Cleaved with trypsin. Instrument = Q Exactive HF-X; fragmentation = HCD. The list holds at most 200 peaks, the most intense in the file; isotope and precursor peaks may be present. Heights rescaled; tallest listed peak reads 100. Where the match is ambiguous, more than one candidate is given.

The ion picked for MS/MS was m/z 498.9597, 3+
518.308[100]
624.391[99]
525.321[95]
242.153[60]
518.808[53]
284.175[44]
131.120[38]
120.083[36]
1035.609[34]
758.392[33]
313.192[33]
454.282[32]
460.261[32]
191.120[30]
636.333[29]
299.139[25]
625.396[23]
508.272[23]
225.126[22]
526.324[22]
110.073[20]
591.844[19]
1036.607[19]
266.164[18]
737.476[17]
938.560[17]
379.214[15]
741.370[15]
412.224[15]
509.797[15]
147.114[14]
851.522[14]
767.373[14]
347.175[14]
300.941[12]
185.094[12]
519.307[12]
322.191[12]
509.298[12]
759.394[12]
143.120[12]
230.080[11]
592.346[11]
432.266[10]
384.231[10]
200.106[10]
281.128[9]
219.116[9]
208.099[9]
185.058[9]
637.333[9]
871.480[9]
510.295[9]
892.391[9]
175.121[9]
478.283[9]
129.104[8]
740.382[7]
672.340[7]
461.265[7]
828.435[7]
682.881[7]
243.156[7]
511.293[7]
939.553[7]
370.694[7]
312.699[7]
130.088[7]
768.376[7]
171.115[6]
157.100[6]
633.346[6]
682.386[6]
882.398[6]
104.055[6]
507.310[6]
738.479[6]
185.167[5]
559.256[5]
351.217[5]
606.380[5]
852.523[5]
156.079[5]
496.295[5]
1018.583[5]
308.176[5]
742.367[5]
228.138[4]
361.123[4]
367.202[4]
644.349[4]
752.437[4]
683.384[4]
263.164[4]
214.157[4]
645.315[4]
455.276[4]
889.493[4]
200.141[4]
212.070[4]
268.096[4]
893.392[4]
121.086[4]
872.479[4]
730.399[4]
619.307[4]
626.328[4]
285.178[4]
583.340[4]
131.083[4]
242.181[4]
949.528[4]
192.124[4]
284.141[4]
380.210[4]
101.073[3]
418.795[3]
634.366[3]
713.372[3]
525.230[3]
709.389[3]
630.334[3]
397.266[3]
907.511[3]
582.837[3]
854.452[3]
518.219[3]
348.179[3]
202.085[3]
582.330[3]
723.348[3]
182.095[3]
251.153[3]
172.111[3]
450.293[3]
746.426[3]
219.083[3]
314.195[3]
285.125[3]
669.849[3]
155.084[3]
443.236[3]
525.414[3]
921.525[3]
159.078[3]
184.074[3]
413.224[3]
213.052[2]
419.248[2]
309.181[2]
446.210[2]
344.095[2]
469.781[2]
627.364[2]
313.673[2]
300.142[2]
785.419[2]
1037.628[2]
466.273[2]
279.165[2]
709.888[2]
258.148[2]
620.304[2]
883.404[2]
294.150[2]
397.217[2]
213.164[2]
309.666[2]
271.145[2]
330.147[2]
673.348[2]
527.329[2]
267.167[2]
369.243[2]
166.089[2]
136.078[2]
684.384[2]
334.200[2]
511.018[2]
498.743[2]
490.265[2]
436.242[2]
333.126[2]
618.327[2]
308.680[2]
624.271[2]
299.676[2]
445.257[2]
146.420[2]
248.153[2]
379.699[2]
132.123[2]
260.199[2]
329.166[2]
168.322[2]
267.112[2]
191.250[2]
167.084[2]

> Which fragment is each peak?
147.114 [y1], 284.175 [y2], 454.282 [y4], 525.321 [y5], 263.164 [y5^2], 624.391 [y6], 312.699 [y6^2], 737.476 [y7], 369.243 [y7^2], 851.522 [y8], 938.560 [y9], 469.781 [y9^2], 1035.609 [y10], 518.308 [y10^2], 591.844 [y11^2], 627.364 [y12^2], 461.265 [y13^3], 242.153 [b2], 313.192 [b3], 460.261 [b4], 644.349 [b6], 758.392 [b7], 871.480 [b8], 129.104 [y1-18], 130.088 [y1-17], 266.164 [y2-18], 921.525 [y9-17], 1018.583 [y10-17], 509.298 [y10-18^2], 509.797 [y10-17^2], 582.837 [y11-18^2], 682.386 [y13-18^2], 682.881 [y13-17^2], 225.126 [b2-17], 443.236 [b4-17], 740.382 [b7-18], 741.370 [b7-17], 854.452 [b8-17], 214.157 [a2], 432.266 [a4], 730.399 [a7], 143.120 [int VA-28], 157.100 [int PS-28], 167.084 [int PS-18], 171.115 [int VA], 172.111 [int QA-28], 184.074 [int SN-18], 185.094 [int PS], 185.167 [int IV-28], 191.120 [int AF-28], 200.106 [int QA], 200.141 [int NI-28], 202.085 [int SN], 213.164 [int IV], 219.116 [int AF], 228.138 [int NI], 251.153 [int IH], 281.128 [int PSN-18], 299.139 [int PSN], 308.176 [int GIH], 347.175 [int QAF], 379.214 [int AGIH], 412.224 [int PSNI], 446.210 [int FPSN], 511.293 [int PSNIV], 582.330 [int PSNIVA], 101.073 [imm. Q], 110.073 [imm. H], 120.083 [imm. F], 121.086 [imm. F 13C], 192.124 [int AF-28 13C], 243.156 [b2 13C], 267.167 [y2-18 13C], 285.178 [y2 13C], 300.142 [int PSN 13C], 314.195 [b3 13C], 348.179 [int QAF 13C], 413.224 [int PSNI 13C], 510.295 [y10-17^2 13C], 518.808 [y10^2 13C], 519.307 [y10^2 13C2], 526.324 [y5 13C], 527.329 [y5 13C2], 583.340 [y11-18^2 13C], 592.346 [y11^2 13C], 625.396 [y6 13C], 683.384 [y13-17^2 13C], 738.479 [y7 13C], 742.367 [b7-17 13C], 759.394 [b7 13C], 852.523 [y8 13C], 872.479 [b8 13C], 1036.607 [y10 13C]

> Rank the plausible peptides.
  IQAFPSNIVAGIHK | 99%